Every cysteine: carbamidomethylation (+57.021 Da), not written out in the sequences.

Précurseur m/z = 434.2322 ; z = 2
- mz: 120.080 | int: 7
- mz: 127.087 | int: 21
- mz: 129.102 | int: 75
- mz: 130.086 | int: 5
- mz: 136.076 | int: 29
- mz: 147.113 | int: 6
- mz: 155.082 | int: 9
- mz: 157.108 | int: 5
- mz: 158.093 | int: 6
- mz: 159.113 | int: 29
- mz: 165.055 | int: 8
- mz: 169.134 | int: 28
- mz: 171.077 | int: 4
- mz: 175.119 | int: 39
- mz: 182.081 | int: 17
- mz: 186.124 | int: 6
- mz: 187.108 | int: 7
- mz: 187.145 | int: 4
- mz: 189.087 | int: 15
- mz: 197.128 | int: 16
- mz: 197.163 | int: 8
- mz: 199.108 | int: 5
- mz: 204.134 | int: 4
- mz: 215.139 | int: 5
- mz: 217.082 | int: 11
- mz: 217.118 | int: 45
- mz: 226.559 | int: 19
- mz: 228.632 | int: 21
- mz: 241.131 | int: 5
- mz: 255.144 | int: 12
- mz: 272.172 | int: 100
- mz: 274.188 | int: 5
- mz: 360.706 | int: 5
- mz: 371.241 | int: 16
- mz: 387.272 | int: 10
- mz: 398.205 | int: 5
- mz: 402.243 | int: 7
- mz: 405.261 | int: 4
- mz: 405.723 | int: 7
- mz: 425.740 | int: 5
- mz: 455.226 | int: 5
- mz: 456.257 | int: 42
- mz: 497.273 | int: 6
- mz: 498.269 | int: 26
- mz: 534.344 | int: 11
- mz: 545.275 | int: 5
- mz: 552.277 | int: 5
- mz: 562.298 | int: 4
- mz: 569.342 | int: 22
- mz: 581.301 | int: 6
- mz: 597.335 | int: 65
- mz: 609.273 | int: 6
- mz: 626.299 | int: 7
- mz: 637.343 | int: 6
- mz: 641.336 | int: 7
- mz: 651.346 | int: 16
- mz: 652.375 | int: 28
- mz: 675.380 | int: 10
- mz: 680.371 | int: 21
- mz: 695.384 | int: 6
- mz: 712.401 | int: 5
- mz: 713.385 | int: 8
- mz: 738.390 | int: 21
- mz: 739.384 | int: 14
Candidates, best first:
#1 GPDGKPVPT (0.75)
Neutral mass: 866.450 Da
Ion assignments: 217.118 = y2 | 127.087 = a2 | 651.346 = b7 | 155.082 = b2 | 713.385 = y7 | 405.723 = y8++ | 455.226 = b5 | 552.277 = b6 | 199.108 = y2-H2O

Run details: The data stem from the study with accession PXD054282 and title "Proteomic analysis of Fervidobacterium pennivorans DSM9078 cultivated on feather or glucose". organism=Fervidobacterium pennivorans DSM 9078. Conditions of this sample: strain: DSM 9078; genome: CP003260. Digestion of the proteins employed trypsin. Instrument = Orbitrap Exploris 480.